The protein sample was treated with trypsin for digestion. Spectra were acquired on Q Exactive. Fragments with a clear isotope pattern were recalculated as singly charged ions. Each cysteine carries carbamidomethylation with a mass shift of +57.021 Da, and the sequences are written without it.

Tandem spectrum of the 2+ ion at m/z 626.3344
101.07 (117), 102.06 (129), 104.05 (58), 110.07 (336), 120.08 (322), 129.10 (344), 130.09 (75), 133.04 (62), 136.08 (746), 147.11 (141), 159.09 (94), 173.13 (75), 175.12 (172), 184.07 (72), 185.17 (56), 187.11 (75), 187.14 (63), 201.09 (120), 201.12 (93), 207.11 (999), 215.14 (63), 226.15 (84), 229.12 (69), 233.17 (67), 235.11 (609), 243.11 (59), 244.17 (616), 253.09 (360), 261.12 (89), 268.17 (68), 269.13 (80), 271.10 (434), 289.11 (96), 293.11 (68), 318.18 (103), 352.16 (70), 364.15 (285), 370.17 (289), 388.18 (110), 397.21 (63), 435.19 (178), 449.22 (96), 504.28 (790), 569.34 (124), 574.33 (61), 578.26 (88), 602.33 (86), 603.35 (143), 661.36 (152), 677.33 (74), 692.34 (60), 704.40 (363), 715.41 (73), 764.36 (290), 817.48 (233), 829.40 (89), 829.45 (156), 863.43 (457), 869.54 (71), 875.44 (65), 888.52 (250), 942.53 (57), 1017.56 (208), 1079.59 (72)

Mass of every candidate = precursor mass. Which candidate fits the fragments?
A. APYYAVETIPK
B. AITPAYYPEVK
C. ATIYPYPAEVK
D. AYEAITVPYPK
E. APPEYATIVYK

Final answer: D, AYEAITVPYPK.

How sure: near certain
Annotated peaks:
- 147.11: y1 +K
- 244.17: y2 +P
- 504.28: y4 +PY
- 603.35: y5 +V
- 704.40: y6 +T
- 817.48: y7 +I
- 888.52: y8 +A
- 1017.56: y9 +E
- 235.11: b2 +AY
- 364.15: b3 +E
- 435.19: b4 +A
- 129.10: y1-H2O
- 130.09: y1-NH3
- 226.15: y2-H2O
- 207.11: a2
- 173.13: internal TV-CO
- 187.14: internal IT-CO
- 201.09: internal EA
- 201.12: internal TV
- 215.14: internal IT
- 261.12: internal PY
- 293.11: internal YE
- 102.06: imm. E
- 136.08: imm. Y